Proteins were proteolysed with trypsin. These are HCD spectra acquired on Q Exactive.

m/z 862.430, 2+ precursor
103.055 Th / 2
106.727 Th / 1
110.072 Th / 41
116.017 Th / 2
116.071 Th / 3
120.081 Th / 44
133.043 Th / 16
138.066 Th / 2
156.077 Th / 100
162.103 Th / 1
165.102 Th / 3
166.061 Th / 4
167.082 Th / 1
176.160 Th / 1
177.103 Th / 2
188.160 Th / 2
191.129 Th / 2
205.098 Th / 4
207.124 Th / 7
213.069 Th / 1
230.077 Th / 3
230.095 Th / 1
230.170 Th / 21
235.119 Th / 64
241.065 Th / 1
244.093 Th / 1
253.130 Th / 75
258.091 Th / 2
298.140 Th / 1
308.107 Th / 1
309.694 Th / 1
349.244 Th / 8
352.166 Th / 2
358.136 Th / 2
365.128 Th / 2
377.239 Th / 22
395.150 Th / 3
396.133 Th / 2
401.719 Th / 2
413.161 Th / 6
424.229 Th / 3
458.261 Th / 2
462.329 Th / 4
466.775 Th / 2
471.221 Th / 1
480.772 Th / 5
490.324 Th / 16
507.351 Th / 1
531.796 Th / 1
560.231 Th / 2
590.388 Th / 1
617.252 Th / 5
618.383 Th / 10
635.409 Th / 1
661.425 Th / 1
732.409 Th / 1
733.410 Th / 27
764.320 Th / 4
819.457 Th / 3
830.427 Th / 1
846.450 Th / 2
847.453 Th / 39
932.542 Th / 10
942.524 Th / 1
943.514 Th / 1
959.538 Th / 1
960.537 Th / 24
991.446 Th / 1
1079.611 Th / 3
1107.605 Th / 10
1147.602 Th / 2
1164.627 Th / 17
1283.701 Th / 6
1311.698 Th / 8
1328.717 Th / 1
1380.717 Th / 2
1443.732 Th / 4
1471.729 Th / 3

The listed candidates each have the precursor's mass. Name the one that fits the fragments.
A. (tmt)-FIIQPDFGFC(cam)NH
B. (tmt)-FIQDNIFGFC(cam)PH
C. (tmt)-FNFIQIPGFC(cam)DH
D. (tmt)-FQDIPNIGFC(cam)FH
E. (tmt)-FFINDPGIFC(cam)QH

B

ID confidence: firm, 99%
Marked peaks:
110.072: Imm-H
120.081: Imm-F
133.043: Imm-C(cam)
138.066: y1-H2O
156.077: y1
177.103: internal FG-CO
205.098: internal FG
230.077: internal DN
230.095: internal C(cam)P-CO
230.170: cleaved tag
235.119: y2-H2O
244.093: internal QD
253.130: y2
258.091: internal C(cam)P
308.107: internal FC(cam)
349.244: a1
352.166: internal FGF
358.136: internal QDN
365.128: internal GFC(cam)
377.239: b1
395.150: y3-H2O
413.161: y3
462.329: a2
471.221: internal IQDN
490.324: b2
560.231: y4
590.388: a3
617.252: y5
618.383: b3
733.410: b4
764.320: y6
819.457: a5
830.427: b5-NH3
847.453: b5
932.542: a6
942.524: b6-H2O
943.514: b6-NH3
960.537: b6
991.446: y8
1079.611: a7
1107.605: b7
1147.602: b8-NH3
1164.627: b8
1283.701: a9
1311.698: b9
1443.732: a10
1471.729: b10